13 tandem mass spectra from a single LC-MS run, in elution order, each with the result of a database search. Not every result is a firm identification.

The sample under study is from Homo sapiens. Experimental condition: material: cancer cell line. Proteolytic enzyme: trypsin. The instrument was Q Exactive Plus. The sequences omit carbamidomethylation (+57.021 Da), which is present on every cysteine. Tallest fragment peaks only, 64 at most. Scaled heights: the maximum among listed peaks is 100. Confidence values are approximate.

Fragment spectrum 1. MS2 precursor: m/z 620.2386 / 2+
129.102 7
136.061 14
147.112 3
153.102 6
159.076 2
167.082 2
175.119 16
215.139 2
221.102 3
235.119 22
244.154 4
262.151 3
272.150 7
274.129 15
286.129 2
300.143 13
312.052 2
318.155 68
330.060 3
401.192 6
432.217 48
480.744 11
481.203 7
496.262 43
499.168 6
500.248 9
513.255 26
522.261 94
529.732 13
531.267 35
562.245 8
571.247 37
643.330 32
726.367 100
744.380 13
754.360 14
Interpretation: T[Phospho]PHT[Phospho]FPHSR, near certain
Share of listed intensity explained: 58%
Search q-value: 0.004
Fragment matches:
  175.12 y1
  235.12 PH internal
  262.15 y2
  318.16 b3-H3PO4
  432.22 y7-H3PO4^2+
  480.74 y8-H3PO4^2+
  481.20 y7^2+
  496.26 y4
  499.17 b4-H3PO4
  529.73 y8^2+
  571.25 p-H3PO4^2+
  643.33 y5
  726.37 y6-H3PO4

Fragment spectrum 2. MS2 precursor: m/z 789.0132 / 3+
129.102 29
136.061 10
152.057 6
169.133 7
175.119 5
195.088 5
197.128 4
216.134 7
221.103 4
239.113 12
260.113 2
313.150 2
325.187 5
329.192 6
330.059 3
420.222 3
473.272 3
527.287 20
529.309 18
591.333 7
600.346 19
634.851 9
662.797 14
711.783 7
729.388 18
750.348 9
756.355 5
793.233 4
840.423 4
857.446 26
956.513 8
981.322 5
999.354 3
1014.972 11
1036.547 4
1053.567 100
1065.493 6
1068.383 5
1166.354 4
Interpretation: HTS[Phospho]CSSAGNDSKPVQEAPSVAR, toss-up; else HTSCS[Phospho]SAGNDSKPVQEAPSVAR, toss-up; else HTSCSS[Phospho]AGNDSKPVQEAPSVAR, long shot
Fragment matches for the leading candidate:
  169.13 PV-CO internal
  175.12 y1
  197.13 PV internal
  216.13 SK internal
  221.10 b2-H2O
  239.11 b2
  325.19 PVQ internal
  420.22 y8-H2O^2+
  527.29 y10^2+
  529.31 y5
  591.33 y11^2+
  600.35 y6
  634.85 y12^2+
  729.39 y7
  756.36 p-H3PO4^3+
  793.23 b7-H2O
  840.42 y8-NH3
  857.45 y8
  956.51 y9
  999.35 b10-H3PO4
  1014.97 y20-H3PO4^2+
  1036.55 y10-NH3
  1053.57 y10
  1065.49 y21-H3PO4^2+
  1166.35 b11-H2O

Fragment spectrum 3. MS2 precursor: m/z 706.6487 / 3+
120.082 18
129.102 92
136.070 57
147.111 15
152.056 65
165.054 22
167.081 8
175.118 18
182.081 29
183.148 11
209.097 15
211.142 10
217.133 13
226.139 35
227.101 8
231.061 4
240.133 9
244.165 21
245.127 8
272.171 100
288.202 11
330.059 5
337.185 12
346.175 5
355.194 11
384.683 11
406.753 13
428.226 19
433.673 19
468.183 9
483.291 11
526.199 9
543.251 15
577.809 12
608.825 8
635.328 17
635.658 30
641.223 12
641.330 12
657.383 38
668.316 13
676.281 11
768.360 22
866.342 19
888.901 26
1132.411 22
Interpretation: KPEKPLFSSAS[Phospho]PQDSS[Phospho]PR, likely; else KPEKPLFSSAS[Phospho]PQDS[Phospho]SPR, long shot
Fragment matches for the leading candidate:
  120.08 F immonium
  175.12 y1
  272.17 y2
  337.19 b3-H2O
  355.19 b3
  384.68 y7-H3PO4^2+
  428.23 y4-H3PO4
  433.67 y7^2+
  468.18 y8-H3PO4^2+
  483.29 b4
  526.20 y4
  543.25 y5-H3PO4
  577.81 b11-H3PO4^2+
  641.22 y5
  768.36 y7-H3PO4
  866.34 y7

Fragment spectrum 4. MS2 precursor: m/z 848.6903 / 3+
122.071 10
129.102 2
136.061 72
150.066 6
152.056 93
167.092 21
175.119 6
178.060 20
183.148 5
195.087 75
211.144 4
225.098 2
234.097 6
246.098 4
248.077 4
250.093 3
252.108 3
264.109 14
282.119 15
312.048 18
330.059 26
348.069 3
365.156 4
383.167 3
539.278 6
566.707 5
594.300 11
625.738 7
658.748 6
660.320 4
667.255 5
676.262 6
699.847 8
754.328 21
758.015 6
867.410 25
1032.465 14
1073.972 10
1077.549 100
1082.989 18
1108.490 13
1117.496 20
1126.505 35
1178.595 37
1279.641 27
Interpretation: GHSTGYES[Phospho]DNHTTPILCGAQYR, likely; else GHSTGYESDNHT[Phospho]TPILCGAQYR, long shot; else GHSTGYESDNHTT[Phospho]PILCGAQYR, long shot
Fragment matches for the leading candidate:
  167.09 a2
  175.12 y1
  183.15 PI-CO internal
  195.09 b2
  211.14 PI internal
  225.10 HS internal
  252.11 NH internal
  264.11 b3-H2O
  282.12 b3
  365.16 b4-H2O
  383.17 b4
  539.28 y9^2+
  594.30 y5
  699.85 y12-H2O^2+
  754.33 y6
  867.41 y7
  1032.47 y18-H3PO4^2+
  1077.55 y9
  1082.99 y19-H3PO4^2+
  1126.51 y20-H3PO4^2+
  1178.60 y10
  1279.64 y11

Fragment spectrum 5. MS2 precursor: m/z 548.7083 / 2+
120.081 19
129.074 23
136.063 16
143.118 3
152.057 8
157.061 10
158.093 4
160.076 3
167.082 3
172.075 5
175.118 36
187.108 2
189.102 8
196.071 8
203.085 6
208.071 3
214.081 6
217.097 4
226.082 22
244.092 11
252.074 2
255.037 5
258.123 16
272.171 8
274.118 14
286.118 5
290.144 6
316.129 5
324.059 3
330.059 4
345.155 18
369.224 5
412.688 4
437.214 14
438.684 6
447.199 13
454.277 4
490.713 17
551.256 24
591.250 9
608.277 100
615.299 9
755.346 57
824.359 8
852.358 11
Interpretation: SS[Phospho]SFGNFDR, toss-up; else S[Phospho]SSFGNFDR, long shot; else SSS[Phospho]FGNFDR, long shot
Fragment matches for the leading candidate:
  120.08 F immonium
  157.06 b2-H3PO4
  158.09 y1-NH3
  175.12 y1
  244.09 b3-H3PO4
  255.04 b2
  290.14 y2
  324.06 b3-H2O
  412.69 y7-H2O^2+
  437.21 y3
  551.26 y4
  591.25 y5-NH3
  608.28 y5
  755.35 y6
  824.36 y7-H2O

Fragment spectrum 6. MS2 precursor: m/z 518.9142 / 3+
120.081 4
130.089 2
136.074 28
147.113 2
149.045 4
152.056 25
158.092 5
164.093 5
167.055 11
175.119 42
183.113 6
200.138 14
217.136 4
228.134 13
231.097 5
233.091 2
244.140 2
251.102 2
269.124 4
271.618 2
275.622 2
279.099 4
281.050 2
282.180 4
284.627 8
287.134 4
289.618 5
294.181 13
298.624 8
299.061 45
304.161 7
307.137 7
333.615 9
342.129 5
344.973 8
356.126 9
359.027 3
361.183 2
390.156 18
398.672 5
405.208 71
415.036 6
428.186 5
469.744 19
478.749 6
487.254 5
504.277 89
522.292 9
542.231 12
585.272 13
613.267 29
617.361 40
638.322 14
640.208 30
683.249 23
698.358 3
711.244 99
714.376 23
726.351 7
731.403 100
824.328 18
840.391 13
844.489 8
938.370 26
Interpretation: SRS[Phospho]DNALNLVTER, very likely
Share of listed intensity explained: 69%
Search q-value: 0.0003
Fragment matches:
  158.09 y1-NH3
  175.12 y1
  200.14 LN-CO internal
  228.13 LN internal
  231.10 TE internal
  244.14 b2
  271.62 b5-H3PO4^2+
  287.13 y2-NH3
  304.16 y2
  307.14 b6-H3PO4^2+
  356.13 b6^2+
  405.21 y3
  428.19 b4-H3PO4
  487.25 y4-NH3
  504.28 y4
  542.23 b5-H3PO4
  613.27 b6-H3PO4
  617.36 y5
  640.21 b5
  683.25 a6
  711.24 b6
  714.38 y6-NH3
  726.35 b7-H3PO4
  731.40 y6
  824.33 b7
  840.39 b8-H3PO4
  844.49 y7
  938.37 b8

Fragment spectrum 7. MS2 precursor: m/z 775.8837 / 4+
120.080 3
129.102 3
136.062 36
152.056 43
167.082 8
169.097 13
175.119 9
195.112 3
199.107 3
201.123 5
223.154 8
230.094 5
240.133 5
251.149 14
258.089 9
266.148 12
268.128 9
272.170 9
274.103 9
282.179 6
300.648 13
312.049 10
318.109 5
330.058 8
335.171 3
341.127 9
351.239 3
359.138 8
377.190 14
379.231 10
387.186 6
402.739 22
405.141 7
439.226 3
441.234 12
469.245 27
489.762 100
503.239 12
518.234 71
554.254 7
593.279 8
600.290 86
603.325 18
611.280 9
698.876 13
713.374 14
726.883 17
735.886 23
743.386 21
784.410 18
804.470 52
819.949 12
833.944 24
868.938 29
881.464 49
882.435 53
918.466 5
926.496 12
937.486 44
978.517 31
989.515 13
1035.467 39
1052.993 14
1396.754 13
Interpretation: LSEHSGPPIVIRDS[Phospho]PVPCTPPALPPCAR, very likely
Share of listed intensity explained: 40%
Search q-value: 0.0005
Fragment matches:
  175.12 y1
  201.12 b2
  266.15 PPA internal
  282.18 PAL internal
  300.65 y5^2+
  341.13 PCT-H2O internal
  359.14 PCT internal
  379.23 PPAL internal
  441.23 y8^2+
  489.76 y9^2+
  503.24 y4
  554.25 b5
  600.29 y5
  611.28 b6
  713.37 y6
  735.89 b14-H3PO4^2+
  784.41 y7
  833.94 b16-H3PO4^2+
  881.46 y8
  918.47 b9
  978.52 y9
  1052.99 b19-H2O^2+

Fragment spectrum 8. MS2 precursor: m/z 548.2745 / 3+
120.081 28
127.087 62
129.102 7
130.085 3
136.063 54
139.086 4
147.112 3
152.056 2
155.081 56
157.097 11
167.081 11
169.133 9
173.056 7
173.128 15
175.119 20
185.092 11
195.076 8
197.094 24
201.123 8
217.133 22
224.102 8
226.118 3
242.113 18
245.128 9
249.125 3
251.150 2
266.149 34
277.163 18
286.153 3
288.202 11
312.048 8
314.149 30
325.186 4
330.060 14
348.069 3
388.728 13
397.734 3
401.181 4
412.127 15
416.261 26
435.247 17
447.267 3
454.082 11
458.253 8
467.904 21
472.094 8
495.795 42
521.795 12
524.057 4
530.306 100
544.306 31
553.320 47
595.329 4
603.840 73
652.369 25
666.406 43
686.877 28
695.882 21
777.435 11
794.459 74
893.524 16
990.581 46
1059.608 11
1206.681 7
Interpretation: GPSPFS[Phospho]PVQLHQLR, near certain
Share of listed intensity explained: 70%
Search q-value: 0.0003
Fragment matches:
  120.08 F immonium
  127.09 a2
  155.08 b2
  157.10 PS-CO internal
  167.08 PS-H2O internal
  175.12 y1
  185.09 PS internal
  217.13 PF-CO internal
  224.10 b3-H2O
  242.11 b3
  245.13 PF internal
  251.15 LH internal
  277.16 y4^2+
  288.20 y2
  325.19 PVQ internal
  397.73 y6^2+
  412.13 PFS[Phospho] internal
  416.26 y3
  447.27 y7^2+
  467.90 y11^3+
  495.80 y8^2+
  530.31 y9-H3PO4^2+
  553.32 y4
  603.84 y10-H3PO4^2+
  652.37 y11-H3PO4^2+
  666.41 y5
  695.88 y12-H3PO4^2+
  777.44 y6-NH3
  794.46 y6
  893.52 y7
  990.58 y8
  1059.61 y9-H3PO4
  1206.68 y10-H3PO4

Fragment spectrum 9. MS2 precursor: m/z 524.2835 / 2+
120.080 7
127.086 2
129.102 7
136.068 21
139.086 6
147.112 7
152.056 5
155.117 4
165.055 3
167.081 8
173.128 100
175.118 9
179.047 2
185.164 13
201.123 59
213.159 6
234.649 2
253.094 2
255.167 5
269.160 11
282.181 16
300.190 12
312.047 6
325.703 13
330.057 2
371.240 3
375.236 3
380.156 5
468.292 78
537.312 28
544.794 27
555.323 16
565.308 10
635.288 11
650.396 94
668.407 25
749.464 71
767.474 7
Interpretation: SLVIS[Phospho]PPVR, near certain
Share of listed intensity explained: 76%
Fragment matches:
  173.13 a2
  175.12 y1
  185.16 LV-CO internal
  201.12 b2
  213.16 LV internal
  234.65 y4^2+
  269.16 y5-H3PO4^2+
  282.18 b3-H2O
  300.19 b3
  325.70 y6-H3PO4^2+
  371.24 y3
  375.24 y7-H3PO4^2+
  380.16 VIS[Phospho] internal
  468.29 y4
  537.31 y5-H3PO4
  635.29 y5
  650.40 y6-H3PO4
  749.46 y7-H3PO4

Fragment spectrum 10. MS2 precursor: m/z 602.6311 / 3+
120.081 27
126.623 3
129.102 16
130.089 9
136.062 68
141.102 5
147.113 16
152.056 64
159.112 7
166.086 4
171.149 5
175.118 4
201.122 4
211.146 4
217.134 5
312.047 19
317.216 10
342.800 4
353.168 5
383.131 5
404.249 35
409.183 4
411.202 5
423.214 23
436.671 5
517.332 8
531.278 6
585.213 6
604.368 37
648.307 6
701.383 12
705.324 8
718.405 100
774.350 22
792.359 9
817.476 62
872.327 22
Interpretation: SSPHGS[Phospho]LGSVVNSLSGLK, toss-up; else SS[Phospho]PHGSLGSVVNSLSGLK, toss-up; else S[Phospho]SPHGSLGSVVNSLSGLK, long shot
Fragment matches for the leading candidate:
  129.10 y1-H2O
  147.11 y1
  159.11 y3^2+
  201.12 SL internal
  317.22 y3
  353.17 b8-H3PO4^2+
  404.25 y4
  409.18 b4
  436.67 b9-H2O^2+
  517.33 y5
  604.37 y6
  648.31 b7-H3PO4
  701.38 y7-NH3
  705.32 b8-H3PO4
  718.41 y7
  792.36 b9-H3PO4
  817.48 y8
  872.33 b9-H2O

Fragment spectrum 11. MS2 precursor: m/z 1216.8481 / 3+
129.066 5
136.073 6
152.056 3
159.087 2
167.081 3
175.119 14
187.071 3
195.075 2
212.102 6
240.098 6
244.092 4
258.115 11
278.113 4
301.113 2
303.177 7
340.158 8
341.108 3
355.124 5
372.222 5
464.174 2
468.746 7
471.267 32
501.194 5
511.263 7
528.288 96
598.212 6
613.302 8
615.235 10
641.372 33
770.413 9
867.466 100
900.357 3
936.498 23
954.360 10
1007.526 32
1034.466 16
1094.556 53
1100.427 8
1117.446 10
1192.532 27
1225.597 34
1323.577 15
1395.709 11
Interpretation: GAEQDNPNQYSWGENYAGSSGLMSAS[Phospho]PELGPAQR, very likely
Share of listed intensity explained: 93%
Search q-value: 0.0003
Fragment matches:
  129.07 b2
  136.07 Y immonium
  175.12 y1
  187.07 GE internal
  212.10 NP internal
  240.10 b3-H2O
  244.09 QD internal
  278.11 NY internal
  301.11 GEN internal
  303.18 y2
  340.16 PNQ internal
  464.17 GENY internal
  468.75 y9-H3PO4^2+
  471.27 y4
  501.19 b5
  511.26 y5-NH3
  528.29 y5
  598.21 b6-NH3
  613.30 y12-H3PO4^2+
  615.24 b6
  641.37 y6
  770.41 y7
  867.47 y8
  936.50 y9-H3PO4
  1007.53 y10-H3PO4
  1034.47 y9
  1094.56 y11-H3PO4
  1100.43 b10-NH3
  1117.45 b10
  1192.53 y11
  1225.60 y12-H3PO4
  1323.58 y12
  1395.71 y14-H3PO4

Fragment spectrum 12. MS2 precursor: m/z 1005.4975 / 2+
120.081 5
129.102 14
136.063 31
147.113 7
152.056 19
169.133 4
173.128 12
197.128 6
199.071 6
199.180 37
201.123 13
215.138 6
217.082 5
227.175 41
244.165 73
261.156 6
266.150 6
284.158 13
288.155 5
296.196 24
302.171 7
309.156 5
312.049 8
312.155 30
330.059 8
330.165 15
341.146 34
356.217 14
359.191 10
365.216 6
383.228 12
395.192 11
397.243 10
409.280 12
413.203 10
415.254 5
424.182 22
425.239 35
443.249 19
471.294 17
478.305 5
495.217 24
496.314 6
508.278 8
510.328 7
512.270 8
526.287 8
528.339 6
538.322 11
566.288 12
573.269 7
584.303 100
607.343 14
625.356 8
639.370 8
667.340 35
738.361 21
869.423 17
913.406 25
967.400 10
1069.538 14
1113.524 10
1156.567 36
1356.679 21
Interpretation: ILESITVSSLMAT[Phospho]PQDPK, near certain
Share of listed intensity explained: 64%
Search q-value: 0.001
Fragment matches:
  129.10 y1-H2O
  147.11 y1
  173.13 SI-CO internal
  197.13 IT-H2O internal
  199.07 ES-H2O internal
  199.18 a2
  201.12 SI internal
  215.14 IT internal
  217.08 ES internal
  227.18 b2
  244.17 y2
  284.16 SIT-H2O internal
  288.16 TVS internal
  302.17 SIT internal
  312.16 LES-H2O internal
  330.17 LES internal
  341.15 PQD internal
  356.22 b3
  359.19 y3
  415.25 a4
  425.24 b4-H2O
  443.25 b4
  538.32 b5-H2O
  566.29 y5-H2O
  584.30 y5
  639.37 b6-H2O
  667.34 y6-H3PO4
  869.42 y8-H3PO4
  967.40 y8
  1069.54 y10-H3PO4
  1156.57 y11-H3PO4
  1356.68 y13-H3PO4

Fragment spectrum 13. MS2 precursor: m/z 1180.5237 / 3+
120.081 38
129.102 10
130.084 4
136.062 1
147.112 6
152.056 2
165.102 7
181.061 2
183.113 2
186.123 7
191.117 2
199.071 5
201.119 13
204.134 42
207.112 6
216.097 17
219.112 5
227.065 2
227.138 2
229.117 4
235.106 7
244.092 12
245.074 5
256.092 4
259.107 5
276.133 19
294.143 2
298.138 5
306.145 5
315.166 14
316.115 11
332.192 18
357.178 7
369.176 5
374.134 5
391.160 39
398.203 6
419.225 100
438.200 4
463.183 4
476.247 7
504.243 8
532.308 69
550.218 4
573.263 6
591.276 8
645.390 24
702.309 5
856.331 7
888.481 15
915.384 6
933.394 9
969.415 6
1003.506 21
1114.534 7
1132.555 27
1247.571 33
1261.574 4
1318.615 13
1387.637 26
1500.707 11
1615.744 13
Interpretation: FQDLSEGSSISQLSFAEDIS[Phospho]ADEDDQILSQGK, near certain
Share of listed intensity explained: 89%
Fragment matches:
  120.08 F immonium
  129.10 y1-H2O
  130.08 y1-NH3
  147.11 y1
  186.12 y2-H2O
  191.12 FA-CO internal
  204.13 y2
  207.11 SF-CO internal
  216.10 SQ internal
  219.11 FA internal
  227.07 ED-H2O internal
  229.12 DL internal
  235.11 SF internal
  244.09 QD internal
  245.07 ED internal
  259.11 b2-NH3
  276.13 b2
  306.15 SFA internal
  315.17 y3-NH3
  316.12 AED internal
  332.19 y3
  357.18 QDL internal
  374.13 b3-NH3
  391.16 b3
  419.23 y4
  463.18 FAED internal
  476.25 a4
  504.24 b4
  532.31 y5
  573.26 b5-H2O
  591.28 b5
  645.39 y6
  702.31 b6-H2O
  888.48 y8
  933.39 b9-H2O
  1003.51 y9
  1114.53 y10-H2O
  1132.56 y10
  1247.57 y11
  1261.57 b12-H2O
  1318.62 y12
  1387.64 y13-H3PO4
  1500.71 y14-H3PO4
  1615.74 y15-H3PO4